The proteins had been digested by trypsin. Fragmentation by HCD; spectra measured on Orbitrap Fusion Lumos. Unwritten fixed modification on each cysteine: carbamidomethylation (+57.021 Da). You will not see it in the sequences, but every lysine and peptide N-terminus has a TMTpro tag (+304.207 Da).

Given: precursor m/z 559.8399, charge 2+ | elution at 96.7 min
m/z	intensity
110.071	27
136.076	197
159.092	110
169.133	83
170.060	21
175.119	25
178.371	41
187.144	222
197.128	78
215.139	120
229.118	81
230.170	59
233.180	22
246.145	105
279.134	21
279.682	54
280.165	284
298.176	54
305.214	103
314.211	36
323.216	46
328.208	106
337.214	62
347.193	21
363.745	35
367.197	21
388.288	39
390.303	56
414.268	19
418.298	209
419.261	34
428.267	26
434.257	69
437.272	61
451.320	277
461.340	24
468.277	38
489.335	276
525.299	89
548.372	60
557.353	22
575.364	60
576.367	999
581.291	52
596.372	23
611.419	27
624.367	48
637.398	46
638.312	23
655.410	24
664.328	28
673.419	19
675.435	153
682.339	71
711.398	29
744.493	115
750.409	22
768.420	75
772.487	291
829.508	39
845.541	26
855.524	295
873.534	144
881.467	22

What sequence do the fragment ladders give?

Neutral mass 1117.665 Da (precursor m/z 559.8399, 2+).

We read the b series from the N-terminus, starting from a proton (1.007):
b1 418.298: +417.291 = L/I with the terminal +304.21
b2 489.335: +71.037 = A
b3 576.367: +87.032 = S
b4 673.419: +97.052 = P
b5 772.487: +99.068 = V
b6 873.534: +101.047 = T
From the last b ion to the whole peptide (MH+, less water): 227.13 = tentatively A + R, or L/I + N, or Q + V, order unknown

From these steps alone: LASPVT(227.13 Da). Read L as L or I.

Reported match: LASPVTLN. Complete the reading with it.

Gap 227.13 -> LN (227.127)
Whole peptide: calculated 1117.667 Da, measured 1117.665.

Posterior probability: 99%
Fragment ions: 169.133: internal PV-CO, 187.144: internal TL-CO, 197.128: internal PV, 215.139: internal TL, 229.118: y2-NH3, 246.145: y2, 280.165: internal PVT-H2O, 298.176: internal PVT, 305.214: cleaved tag, 347.193: y3, 390.303: a1, 418.298: b1, 461.340: a2, 489.335: b2, 525.299: y5-H2O, 548.372: a3, 576.367: b3, 655.410: b4-H2O, 673.419: b4, 744.493: a5, 772.487: b5, 845.541: a6, 855.524: b6-H2O, 873.534: b6